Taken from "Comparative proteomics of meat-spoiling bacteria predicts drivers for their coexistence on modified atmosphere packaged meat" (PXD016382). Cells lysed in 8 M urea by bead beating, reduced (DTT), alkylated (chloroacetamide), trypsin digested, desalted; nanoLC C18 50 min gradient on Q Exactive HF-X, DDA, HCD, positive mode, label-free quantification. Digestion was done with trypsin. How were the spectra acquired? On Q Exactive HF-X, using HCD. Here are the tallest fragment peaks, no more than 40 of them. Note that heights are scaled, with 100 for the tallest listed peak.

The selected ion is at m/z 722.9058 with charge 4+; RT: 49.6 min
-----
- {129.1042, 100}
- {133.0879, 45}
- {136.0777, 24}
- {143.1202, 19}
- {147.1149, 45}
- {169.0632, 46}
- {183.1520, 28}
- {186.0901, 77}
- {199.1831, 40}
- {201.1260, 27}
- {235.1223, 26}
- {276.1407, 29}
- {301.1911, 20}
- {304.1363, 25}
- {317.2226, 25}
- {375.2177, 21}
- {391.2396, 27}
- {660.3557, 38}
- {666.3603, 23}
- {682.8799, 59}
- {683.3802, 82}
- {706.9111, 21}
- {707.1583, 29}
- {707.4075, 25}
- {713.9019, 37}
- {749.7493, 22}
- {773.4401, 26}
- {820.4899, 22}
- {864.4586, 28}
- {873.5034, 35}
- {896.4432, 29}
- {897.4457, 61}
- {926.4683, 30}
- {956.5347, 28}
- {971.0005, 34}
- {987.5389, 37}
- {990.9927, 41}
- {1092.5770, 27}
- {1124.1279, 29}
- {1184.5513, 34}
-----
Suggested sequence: GVM(ox)KPIPTLYRPLQSVDIDTKEPFK
Conf.: 90%
Other candidates: none close
Molecular formula: C132H214N32O38S
Calculated mass: 2887.5518 Da
Bonds covered: 8 of 24
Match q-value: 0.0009
Precursor neutral mass: 2887.594 Da
Peak identities: 129.1042 = a2; 147.1149 = y1; 1124.1279 = y19^2; 276.1407 = a3; 956.5347 = b17^2; 864.4586 = y7; 1092.5770 = y9; 391.2396 = y3; 304.1363 = b3; 136.0777 = imm(Y); 749.7493 = y19^3; 375.2177 = y6^2